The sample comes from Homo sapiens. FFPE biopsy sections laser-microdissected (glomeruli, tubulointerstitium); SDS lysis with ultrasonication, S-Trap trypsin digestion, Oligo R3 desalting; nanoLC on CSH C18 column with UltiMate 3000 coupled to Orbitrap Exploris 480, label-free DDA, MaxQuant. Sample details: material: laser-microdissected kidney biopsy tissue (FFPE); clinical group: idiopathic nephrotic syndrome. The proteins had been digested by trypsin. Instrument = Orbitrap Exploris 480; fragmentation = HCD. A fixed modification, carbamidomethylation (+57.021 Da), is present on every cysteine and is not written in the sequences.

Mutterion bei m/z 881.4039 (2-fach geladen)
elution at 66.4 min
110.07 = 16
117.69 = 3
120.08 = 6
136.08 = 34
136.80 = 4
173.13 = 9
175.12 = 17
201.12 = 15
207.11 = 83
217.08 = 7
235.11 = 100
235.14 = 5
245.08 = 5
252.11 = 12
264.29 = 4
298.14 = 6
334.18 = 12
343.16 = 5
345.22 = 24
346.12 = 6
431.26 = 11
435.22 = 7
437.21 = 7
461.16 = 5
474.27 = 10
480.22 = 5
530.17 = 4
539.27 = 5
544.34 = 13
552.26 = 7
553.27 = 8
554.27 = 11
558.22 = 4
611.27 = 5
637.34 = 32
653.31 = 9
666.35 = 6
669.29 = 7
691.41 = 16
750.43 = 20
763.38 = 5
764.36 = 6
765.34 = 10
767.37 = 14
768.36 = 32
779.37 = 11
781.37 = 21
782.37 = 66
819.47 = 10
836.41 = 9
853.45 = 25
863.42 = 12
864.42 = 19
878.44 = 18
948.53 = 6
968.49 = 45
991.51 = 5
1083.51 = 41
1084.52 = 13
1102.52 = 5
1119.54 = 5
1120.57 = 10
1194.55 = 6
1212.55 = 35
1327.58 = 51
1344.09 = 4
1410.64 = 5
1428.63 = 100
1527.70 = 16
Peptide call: AYVTDEDSMIYEGIR
Confidence: 99%
PTMs: none
Chemical formula: C76H116N18O28S
Intensity explained: 59%
Backbone bonds with an ion: 10 of 14
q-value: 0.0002
Organism: Homo sapiens
Observed mass: 1760.793 Da
Peak assignments: 136.08 (imm(Y)), 173.13 (int(VT-CO)), 175.12 (y1), 201.12 (int(VT)), 207.11 (a2), 217.08 (int(TD)), 235.11 (b2), 245.08 (int(DE)), 334.18 (b3), 345.22 (y3), 346.12 (int(TDE)), 435.22 (b4), 474.27 (y4), 637.34 (y5), 764.36 (y13(2+)), 864.42 (y7-NH3), 968.49 (y8), 1083.51 (y9), 1194.55 (y10-H2O), 1212.55 (y10), 1327.58 (y11), 1410.64 (y12-H2O), 1428.63 (y12), 1527.70 (y13)